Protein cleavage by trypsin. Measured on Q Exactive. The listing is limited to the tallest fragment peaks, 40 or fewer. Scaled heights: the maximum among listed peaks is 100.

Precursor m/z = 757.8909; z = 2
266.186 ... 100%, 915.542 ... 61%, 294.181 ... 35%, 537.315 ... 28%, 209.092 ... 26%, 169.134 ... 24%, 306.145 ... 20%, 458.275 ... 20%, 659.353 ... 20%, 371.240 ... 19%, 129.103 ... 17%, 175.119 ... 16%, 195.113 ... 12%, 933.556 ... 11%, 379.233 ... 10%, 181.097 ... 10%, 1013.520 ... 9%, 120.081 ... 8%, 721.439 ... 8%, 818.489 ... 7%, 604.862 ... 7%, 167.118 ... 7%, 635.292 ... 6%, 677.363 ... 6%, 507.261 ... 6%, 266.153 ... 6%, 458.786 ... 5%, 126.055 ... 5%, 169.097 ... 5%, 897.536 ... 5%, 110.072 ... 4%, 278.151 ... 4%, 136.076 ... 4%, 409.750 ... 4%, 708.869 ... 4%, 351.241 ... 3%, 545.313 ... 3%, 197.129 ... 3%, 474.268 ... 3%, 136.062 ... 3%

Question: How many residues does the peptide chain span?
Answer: 14 residues long.

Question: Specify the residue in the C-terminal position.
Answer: The residue is arginine (R).

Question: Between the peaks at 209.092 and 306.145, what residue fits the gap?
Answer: The residue mass of proline (P) is 97.053, which matches the gap of 97.053.

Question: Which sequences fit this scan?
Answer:
  [Gln->pyro-Glu]-QPPPVPPALPS[Phospho]PVR (prob. 99%)

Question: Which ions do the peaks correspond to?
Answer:
167.118: int(PP-CO)
169.097: int(PA)
169.134: int(PV-CO)
175.119: y1
181.097: a2
195.113: int(PP)
197.129: int(PV)
209.092: b2
278.151: a3
294.181: int(PPV)
306.145: b3
371.240: y3
379.233: int(PPAL)
409.750: y8-H3PO4^2+
458.275: y9-H3PO4^2+
507.261: y9^2+
537.315: y5-H3PO4
604.862: y12-H3PO4^2+
635.292: y5
721.439: y7-H3PO4
818.489: y8-H3PO4
915.542: y9-H3PO4
1013.520: y9

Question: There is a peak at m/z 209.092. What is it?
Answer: Ion b2 is the peak at m/z 209.092: the first 2 residues (QP), charge 1+.